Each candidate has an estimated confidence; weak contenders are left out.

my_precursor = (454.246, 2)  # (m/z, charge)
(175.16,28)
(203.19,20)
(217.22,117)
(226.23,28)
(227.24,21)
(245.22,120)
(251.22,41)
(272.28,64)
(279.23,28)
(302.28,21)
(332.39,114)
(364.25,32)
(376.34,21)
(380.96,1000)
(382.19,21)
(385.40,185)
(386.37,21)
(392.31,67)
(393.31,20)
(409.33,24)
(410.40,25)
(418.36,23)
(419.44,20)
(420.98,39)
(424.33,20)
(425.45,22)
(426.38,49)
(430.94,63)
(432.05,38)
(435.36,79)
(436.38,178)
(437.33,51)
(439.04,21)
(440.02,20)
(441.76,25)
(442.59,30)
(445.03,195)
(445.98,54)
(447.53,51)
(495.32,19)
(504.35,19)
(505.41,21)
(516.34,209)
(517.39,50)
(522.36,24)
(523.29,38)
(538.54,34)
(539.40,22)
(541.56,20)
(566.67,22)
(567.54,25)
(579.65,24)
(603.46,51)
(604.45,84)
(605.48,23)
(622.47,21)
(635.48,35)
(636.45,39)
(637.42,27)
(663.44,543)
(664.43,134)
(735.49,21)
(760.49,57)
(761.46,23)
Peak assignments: 175.16 -> y1, 217.22 -> a2, 245.22 -> b2, 272.28 -> y2, 332.39 -> y5^2+, 364.25 -> a3, 380.96 -> y6^2+, 385.40 -> y3, 386.37 -> y3 M+1, 392.31 -> b3, 393.31 -> b3 M+1, 505.41 -> b4-H2O, 516.34 -> y4, 517.39 -> y4 M+1, 523.29 -> b4, 636.45 -> b5, 663.44 -> y5, 664.43 -> y5 M+1, 760.49 -> y6, 761.46 -> y6 M+1
Shortlist: {"FPFMLPR": "firm, 99%"}
Mods: none
Molecular formula: C45H66N10O8S
Calculated mass: 906.4786 Da
Explained intensity: 63%
Stretches of unproven order: none

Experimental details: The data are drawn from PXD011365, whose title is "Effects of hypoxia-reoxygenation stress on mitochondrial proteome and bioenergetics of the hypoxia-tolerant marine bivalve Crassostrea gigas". Organism: Magallana gigas. Digested with trypsin. Low-resolution MS/MS; allow 0.5 m/z on fragment masses.